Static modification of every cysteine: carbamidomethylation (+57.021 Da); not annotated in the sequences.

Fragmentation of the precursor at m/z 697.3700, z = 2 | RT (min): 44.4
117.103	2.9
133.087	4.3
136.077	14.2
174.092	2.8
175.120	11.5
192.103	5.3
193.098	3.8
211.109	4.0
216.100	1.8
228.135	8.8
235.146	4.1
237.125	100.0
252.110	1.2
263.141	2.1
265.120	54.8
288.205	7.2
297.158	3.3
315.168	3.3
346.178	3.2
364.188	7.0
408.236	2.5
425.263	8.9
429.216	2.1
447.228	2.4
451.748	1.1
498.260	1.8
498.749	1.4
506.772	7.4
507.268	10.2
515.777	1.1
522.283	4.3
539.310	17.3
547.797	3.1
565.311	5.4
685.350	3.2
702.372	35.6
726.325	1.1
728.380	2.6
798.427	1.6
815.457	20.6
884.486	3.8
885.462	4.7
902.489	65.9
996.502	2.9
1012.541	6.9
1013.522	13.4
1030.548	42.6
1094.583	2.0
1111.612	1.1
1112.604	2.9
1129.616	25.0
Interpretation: TYVQSLYNHLR
Probability: 99%
Formula: C63H96N18O18 | Calculated monoisotopic mass: 1392.7150 Da | Precursor mass error: +7.5 ppm | Measured neutral mass: 1392.725 Da | Order taken from the database: T1-Y2
Annotation:
Y immonium	136.077
y1	175.120
int(QS)	216.100
int(VQ)	228.135
int(YV-CO)	235.146
a2	237.125
int(NH)	252.110
int(YV)	263.141
b2	265.120
y2	288.205
int(VQS-H2O)	297.158
int(VQS)	315.168
b3-H2O	346.178
b3	364.188
y6 2+	408.236
y3	425.263
y7 2+	451.748
y8-H2O 2+	506.772
y8-NH3 2+	507.268
y8 2+	515.777
y4-NH3	522.283
y4	539.310
y9 2+	565.311
y5-NH3	685.350
y5	702.372
y6-NH3	798.427
y6	815.457
y7-H2O	884.486
y7-NH3	885.462
y7	902.489
y8-H2O	1012.541
y8-NH3	1013.522
y8	1030.548
y9-H2O	1111.612
y9	1129.616

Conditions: Sampled organism(s): Homo sapiens. Tandem mass spectra were obtained by HCD.